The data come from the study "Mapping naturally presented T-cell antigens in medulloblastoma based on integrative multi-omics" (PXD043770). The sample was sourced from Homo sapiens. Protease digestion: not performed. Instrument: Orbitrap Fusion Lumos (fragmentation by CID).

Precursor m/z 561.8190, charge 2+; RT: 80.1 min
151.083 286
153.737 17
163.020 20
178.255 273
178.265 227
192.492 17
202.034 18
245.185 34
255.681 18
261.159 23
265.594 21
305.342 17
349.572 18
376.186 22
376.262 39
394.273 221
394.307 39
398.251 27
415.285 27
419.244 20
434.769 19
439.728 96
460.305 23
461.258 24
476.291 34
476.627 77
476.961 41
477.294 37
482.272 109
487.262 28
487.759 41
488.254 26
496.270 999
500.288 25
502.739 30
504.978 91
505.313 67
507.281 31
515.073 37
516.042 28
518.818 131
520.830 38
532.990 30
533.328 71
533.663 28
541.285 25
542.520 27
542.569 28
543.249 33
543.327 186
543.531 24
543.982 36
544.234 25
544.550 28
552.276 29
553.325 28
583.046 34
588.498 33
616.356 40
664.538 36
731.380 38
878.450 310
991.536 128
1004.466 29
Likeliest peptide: RLQAFDFLL 95%
PTMs: none
Monoisotopic mass: 1121.6233 Da
Mass error: +0.1 ppm
Matched intensity: 39%
Protein: Tuberin (TSC2, P49815)
Taxon: Homo sapiens
Order not fixed by the main ion series: R1-Q3, A4-F5
Matched peaks: {"y2": 245.185, "internal DFL": 376.186, "b3": 398.251, "b7++": 439.728, "b8-H2O++": 487.262, "b8-NH3++": 487.759, "b8++": 496.270, "y4": 507.281, "b5": 616.356, "b6": 731.380, "b7": 878.450, "b8": 991.536}